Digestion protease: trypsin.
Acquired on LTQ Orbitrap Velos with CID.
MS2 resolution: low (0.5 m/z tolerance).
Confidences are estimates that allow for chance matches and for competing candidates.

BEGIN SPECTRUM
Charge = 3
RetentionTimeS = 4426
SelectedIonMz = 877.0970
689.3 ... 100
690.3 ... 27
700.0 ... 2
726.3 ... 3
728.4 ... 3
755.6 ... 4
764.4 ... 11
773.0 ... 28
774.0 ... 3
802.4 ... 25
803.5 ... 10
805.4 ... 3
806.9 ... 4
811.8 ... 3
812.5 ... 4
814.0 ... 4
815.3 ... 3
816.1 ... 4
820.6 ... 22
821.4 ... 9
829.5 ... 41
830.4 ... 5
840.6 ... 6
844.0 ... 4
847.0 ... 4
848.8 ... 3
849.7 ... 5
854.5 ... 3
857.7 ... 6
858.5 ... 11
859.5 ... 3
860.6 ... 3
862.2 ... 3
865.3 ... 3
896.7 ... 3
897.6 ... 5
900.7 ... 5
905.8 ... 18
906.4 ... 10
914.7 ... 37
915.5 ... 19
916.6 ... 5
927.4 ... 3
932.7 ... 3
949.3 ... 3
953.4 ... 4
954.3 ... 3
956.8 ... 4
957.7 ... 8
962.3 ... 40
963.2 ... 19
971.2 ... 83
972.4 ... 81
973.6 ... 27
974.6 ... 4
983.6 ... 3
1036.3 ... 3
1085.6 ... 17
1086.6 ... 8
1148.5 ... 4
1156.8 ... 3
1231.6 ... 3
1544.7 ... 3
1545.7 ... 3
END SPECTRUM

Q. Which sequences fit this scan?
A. GNYDEFKETFNQAIGLIPASDTAK
Confidence: 99%

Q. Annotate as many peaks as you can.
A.
689.3,y7
971.2,b17++
829.5,b14++
914.7,b16++
773.0,b13++
690.3,y7 13C
802.4,y8
915.5,y9
1085.6,y11
803.5,y8 13C
1086.6,y11 13C
897.6,y9-H2O
916.6,y9 13C
854.5,b7
1545.7,y15
726.3,b6
1156.8,y12
1231.6,b10
1544.7,b13
700.0,y14++